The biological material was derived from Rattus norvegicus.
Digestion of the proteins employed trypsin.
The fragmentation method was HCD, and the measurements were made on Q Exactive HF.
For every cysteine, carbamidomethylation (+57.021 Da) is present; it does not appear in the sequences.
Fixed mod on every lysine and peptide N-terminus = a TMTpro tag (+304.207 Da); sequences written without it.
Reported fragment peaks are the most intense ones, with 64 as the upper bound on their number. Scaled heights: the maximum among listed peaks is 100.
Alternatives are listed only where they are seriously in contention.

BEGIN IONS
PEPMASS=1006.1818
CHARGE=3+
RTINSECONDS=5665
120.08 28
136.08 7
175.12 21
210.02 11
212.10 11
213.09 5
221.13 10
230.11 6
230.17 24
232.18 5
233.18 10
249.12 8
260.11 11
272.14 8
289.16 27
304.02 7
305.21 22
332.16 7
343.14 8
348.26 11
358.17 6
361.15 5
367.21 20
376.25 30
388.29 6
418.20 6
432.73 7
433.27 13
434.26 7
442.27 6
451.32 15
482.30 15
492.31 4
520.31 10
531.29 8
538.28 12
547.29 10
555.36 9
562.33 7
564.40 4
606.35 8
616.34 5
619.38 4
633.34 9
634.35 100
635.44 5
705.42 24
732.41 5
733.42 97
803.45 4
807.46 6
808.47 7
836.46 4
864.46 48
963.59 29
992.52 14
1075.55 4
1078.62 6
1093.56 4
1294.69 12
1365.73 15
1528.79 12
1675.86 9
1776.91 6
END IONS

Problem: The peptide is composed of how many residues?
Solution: Its length is 21 residues.

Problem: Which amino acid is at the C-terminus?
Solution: Arginine, symbol R.

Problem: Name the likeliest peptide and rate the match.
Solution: AGSNVMQTFTFYASEDKLENR, 99%

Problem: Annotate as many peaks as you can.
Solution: y1 = 175.12, y2 = 289.16, y3 = 418.20, y4 = 531.29, y5 = 963.59, y5(2+) = 482.30, y6 = 1078.62, y8 = 1294.69, y9 = 1365.73, y10 = 1528.79, y11 = 1675.86, y12 = 1776.91, b1 = 376.25, b2 = 433.27, b3 = 520.31, b4 = 634.35, b5 = 733.42, b6 = 864.46, b7 = 992.52, b8 = 1093.56, y2-17 = 272.14, b4-18 = 616.34, b8-18 = 1075.55, a1 = 348.26, a3 = 492.31, a4 = 606.35, a5 = 705.42, a6 = 836.46, int(QT-18) = 212.10, int(TF-28) = 221.13, int(QT) = 230.11, int(TF) = 249.12, int(MQ) = 260.11, int(MQT-18) = 343.14, int(GSNV) = 358.17, int(MQT) = 361.15, imm F = 120.08, imm Y = 136.08, whole tag = 305.21